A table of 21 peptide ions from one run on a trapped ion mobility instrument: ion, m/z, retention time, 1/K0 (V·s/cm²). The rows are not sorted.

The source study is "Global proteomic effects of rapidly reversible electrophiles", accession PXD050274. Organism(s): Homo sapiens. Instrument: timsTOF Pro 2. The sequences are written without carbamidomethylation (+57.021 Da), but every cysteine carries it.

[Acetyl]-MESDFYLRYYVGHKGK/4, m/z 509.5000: 34.3 min, 1/K0 0.783
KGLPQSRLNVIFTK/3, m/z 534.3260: 28.5 min, 1/K0 0.835
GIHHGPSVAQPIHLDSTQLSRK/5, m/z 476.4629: 22.8 min, 1/K0 0.834
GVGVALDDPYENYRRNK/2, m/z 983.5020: 26.3 min, 1/K0 1.148
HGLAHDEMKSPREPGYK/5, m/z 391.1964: 16.0 min, 1/K0 0.746
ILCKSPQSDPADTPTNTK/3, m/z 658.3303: 18.4 min, 1/K0 0.882
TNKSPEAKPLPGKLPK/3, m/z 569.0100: 17.5 min, 1/K0 0.862
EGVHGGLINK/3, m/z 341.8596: 17.7 min, 1/K0 0.722
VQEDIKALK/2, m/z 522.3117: 19.7 min, 1/K0 0.875
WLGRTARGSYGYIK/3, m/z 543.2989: 23.9 min, 1/K0 0.875
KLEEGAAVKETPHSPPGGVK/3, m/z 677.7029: 18.0 min, 1/K0 0.932
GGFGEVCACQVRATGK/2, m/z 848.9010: 23.3 min, 1/K0 1.067
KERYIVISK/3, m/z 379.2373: 18.7 min, 1/K0 0.725
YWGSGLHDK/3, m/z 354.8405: 20.8 min, 1/K0 0.717
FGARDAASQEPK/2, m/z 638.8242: 16.4 min, 1/K0 0.941
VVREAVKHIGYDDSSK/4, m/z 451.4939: 17.3 min, 1/K0 0.817
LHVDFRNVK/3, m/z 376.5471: 22.9 min, 1/K0 0.718
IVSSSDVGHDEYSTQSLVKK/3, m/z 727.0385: 23.2 min, 1/K0 0.994
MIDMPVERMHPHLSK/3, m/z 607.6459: 26.4 min, 1/K0 0.891
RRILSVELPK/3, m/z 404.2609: 26.0 min, 1/K0 0.788
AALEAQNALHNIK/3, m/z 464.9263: 24.9 min, 1/K0 0.805